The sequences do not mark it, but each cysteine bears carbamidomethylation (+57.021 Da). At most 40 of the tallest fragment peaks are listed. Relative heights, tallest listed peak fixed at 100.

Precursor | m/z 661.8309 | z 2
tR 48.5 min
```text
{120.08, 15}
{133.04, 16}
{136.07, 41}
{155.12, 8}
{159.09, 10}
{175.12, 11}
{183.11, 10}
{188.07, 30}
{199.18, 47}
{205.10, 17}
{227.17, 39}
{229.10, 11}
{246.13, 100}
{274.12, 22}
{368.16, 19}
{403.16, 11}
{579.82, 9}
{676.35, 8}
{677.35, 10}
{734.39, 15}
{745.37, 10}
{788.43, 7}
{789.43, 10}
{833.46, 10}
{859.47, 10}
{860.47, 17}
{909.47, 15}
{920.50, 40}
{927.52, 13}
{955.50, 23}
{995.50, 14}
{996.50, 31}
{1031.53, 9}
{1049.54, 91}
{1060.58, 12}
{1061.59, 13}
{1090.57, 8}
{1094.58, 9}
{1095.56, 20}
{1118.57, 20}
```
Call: CLESVRPIYW [0.99]
Molecular formula: C61H91N15O16S
Monoisotopic mass: 1321.6489 Da
Intensity explained: 56%
Bonds covered: 7 of 9
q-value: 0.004
Species: Caenorhabditis elegans
Peptide ends: one end was not made by the enzyme
Residues the ladder does not order: C1-L2, P7-I8
Identified fragments:
246.13	a2
1049.54	y8
136.07	immonium Y
920.50	y7
955.50	b8
274.12	b2
1118.57	b9
368.16	y2
205.10	y1
133.04	a1
734.39	y5
403.16	b3
833.46	y6
159.09	immonium W
745.37	b6
1031.53	y8-18
1090.57	a9

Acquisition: The sample analysed here came from Caenorhabditis elegans. Recorded for this sample: material: embryos; treatment: heat stress (26 °C); extract: GFP-Trap immunoprecipitation. The sample was digested using trypsin. Measured on Orbitrap Exploris 480 (HCD).